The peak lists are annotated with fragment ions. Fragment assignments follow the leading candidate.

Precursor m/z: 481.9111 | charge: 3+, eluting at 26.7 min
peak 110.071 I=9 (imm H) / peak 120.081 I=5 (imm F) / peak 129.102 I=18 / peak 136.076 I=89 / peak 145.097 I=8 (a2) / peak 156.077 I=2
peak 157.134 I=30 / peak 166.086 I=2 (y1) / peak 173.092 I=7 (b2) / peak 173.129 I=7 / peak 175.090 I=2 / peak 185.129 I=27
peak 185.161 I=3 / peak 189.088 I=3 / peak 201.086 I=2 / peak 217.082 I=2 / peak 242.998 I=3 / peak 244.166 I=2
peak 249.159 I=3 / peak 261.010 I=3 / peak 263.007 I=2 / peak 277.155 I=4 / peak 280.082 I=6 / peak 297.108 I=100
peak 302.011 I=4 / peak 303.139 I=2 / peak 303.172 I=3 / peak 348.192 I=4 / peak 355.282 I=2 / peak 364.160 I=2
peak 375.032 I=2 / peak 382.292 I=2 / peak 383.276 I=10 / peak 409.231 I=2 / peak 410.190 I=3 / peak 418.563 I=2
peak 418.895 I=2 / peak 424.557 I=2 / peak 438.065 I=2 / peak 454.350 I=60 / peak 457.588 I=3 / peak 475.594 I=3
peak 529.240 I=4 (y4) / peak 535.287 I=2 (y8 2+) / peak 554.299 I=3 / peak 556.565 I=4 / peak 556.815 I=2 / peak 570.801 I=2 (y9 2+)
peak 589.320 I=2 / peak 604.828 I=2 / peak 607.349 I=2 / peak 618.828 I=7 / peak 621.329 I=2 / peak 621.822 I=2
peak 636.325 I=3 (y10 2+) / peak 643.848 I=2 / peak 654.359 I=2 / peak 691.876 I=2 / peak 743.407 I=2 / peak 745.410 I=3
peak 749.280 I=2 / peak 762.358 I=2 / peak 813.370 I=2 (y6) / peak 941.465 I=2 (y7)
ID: TAMAKKFHPEHF [highly likely, 90%]
Precursor mass error: -1.0 ppm
Protein: Paxillin (PXN, P49023)
Residues: 548-559

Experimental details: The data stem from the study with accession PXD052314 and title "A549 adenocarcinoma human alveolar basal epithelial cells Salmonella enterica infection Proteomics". Species in the dataset: Escherichia coli and Homo sapiens. The sample: strain: A549; material: cells. The peptides were analyzed without enzymatic digestion. Acquisition: HCD on Orbitrap Exploris 480.